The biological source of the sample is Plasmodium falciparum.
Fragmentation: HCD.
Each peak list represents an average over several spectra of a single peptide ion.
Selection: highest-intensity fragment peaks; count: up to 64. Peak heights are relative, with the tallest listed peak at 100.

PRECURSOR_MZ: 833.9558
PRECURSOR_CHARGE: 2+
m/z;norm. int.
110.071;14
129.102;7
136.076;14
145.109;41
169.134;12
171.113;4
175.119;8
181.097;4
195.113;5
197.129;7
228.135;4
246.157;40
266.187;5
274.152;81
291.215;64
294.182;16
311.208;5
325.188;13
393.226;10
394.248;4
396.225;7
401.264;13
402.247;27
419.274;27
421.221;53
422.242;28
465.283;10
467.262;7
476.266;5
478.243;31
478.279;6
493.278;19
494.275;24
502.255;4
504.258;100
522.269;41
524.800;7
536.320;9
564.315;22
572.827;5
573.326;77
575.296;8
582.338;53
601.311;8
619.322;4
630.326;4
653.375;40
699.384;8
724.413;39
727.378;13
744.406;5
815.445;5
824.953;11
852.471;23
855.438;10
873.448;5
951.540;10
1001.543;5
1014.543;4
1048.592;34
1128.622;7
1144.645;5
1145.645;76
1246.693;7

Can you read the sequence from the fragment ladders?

For precursor m/z 833.9558 and charge 2+: neutral mass 1665.897 Da.

Here is the y series, read from the C-terminus and starting from water plus a proton (19.018):
y1 291.215: +272.197 = K(+144.10)
y2 419.274: +128.059 = Q
y3 582.338: +163.064 = Y
y4 653.375: +71.037 = A
y5 724.413: +71.038 = A
y6 852.471: +128.058 = Q
y7 951.540: +99.069 = V
y8 1048.592: +97.052 = P
y9 1145.645: +97.053 = P
y10 1246.693: +101.048 = T
MH+ - last y ion: 420.21 = maybe E + F, after taking off the terminal +144.10; order not shown

For the b series, read from the N-terminus and start from a proton (1.007):
b1 274.152: +273.145 = E with the terminal +144.10
b2 421.221: +147.069 = F
b3 522.269: +101.048 = T
b4 619.322: +97.053 = P
b6 815.445: +196.123 = maybe P + V; order not shown
b8 1014.543: +199.098 = maybe A + Q; order not shown

Spectrum assigned to [+144.1021]-EFTPPVQAAYQK[+144.1021] (calc. 1665.897 Da).

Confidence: very high, 99%
Fragment matches: {"y1": 291.215, "y2": 419.274, "y3": 582.338, "y4": 653.375, "y5": 724.413, "y6": 852.471, "y7": 951.540, "y8": 1048.592, "y8^2": 524.800, "y9": 1145.645, "y9^2": 573.326, "y10": 1246.693, "b1": 274.152, "b2": 421.221, "b3": 522.269, "b4": 619.322, "b6": 815.445, "b8": 1014.543, "y2-H2O": 401.264, "y2-NH3": 402.247, "y9-NH3": 1128.622, "b3-H2O": 504.258, "b4-H2O": 601.311, "a1": 246.157, "a2": 393.226, "a3": 494.275, "prec-H2O^2": 824.953, "int(PV-CO)": 169.134, "int(PP)": 195.113, "int(PV)": 197.129, "int(VQ)": 228.135, "int(PPV)": 294.182, "int(PVQ)": 325.188, "int(PVQA)": 396.225, "int(PPVQ)": 422.242, "int(PVQAA)": 467.262, "int(PPVQA)": 493.278, "int(PPVQAA)": 564.315, "int(PVQAAY)": 630.326, "immonium Y": 136.076, "cleaved tag": 145.109}